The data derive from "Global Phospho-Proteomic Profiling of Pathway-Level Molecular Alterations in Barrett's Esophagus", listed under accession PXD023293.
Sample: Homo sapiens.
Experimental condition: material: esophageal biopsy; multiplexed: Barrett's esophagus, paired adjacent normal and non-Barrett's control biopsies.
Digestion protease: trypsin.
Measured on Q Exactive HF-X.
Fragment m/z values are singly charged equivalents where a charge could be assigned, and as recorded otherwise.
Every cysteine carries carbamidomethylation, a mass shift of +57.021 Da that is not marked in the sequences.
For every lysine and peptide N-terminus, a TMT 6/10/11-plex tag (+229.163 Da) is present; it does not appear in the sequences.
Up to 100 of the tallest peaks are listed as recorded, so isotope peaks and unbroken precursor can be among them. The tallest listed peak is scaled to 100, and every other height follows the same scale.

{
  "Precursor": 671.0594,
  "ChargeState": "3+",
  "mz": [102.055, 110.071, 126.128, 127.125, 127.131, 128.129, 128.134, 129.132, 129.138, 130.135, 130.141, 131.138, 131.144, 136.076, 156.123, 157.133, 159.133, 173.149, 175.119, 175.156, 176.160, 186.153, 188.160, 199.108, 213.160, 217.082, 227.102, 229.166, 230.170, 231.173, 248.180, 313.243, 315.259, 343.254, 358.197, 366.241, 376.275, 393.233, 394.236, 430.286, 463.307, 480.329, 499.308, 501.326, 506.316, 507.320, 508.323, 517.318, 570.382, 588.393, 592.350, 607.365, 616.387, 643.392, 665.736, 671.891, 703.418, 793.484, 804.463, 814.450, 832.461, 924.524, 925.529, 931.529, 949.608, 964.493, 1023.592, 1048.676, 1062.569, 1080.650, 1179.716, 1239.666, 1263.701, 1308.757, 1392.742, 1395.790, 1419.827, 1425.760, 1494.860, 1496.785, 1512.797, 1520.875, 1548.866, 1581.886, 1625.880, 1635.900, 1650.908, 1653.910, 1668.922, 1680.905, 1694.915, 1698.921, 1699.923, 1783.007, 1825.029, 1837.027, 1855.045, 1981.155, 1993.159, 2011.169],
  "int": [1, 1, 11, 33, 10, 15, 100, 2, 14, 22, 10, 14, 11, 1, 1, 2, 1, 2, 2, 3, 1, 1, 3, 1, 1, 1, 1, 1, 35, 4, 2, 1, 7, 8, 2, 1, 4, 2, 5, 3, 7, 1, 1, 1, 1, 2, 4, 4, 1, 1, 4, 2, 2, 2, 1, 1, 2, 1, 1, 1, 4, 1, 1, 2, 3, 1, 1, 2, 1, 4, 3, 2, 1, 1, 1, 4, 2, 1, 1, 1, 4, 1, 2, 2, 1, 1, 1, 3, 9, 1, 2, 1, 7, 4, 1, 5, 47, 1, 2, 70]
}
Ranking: {"ISSVSEVMKESK": "near certain, 99%"}
Molecular formula: C79[13C]12H158N17[15N]3O27S
Monoisotopic mass: 2010.1640 Da
Precursor error: -3.8 ppm
Intensity explained: 76%
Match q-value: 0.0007
Organism: Homo sapiens
Measured neutral mass: 2010.156 Da
Order taken from the database: none
Fragment annotation: 102.055: immonium E, 126.128: reporter, 127.125: reporter, 127.131: reporter, 128.129: reporter, 128.134: reporter, 129.132: reporter, 129.138: reporter, 130.135: reporter, 130.141: reporter, 131.138: reporter, 131.144: reporter, 230.170: whole tag, 231.173: whole tag isotope, 315.259: a1, 343.254: b1, 376.275: y1, 430.286: b2, 463.307: y2, 499.308: b3-H2O, 517.318: b3, 588.393: a4, 592.350: y3, 616.387: b4, 703.418: b5, 804.463: a6, 814.450: b6-H2O, 832.461: b6, 931.529: b7, 949.608: y4, 1062.569: b8, 1080.650: y5, 1179.716: y6, 1308.757: y7, 1395.790: y8, 1419.827: b9, 1494.860: y9, 1520.875: a10, 1548.866: b10, 1581.886: y10, 1635.900: b11, 1650.908: y11-H2O, 1668.922: y11, 2011.169: prec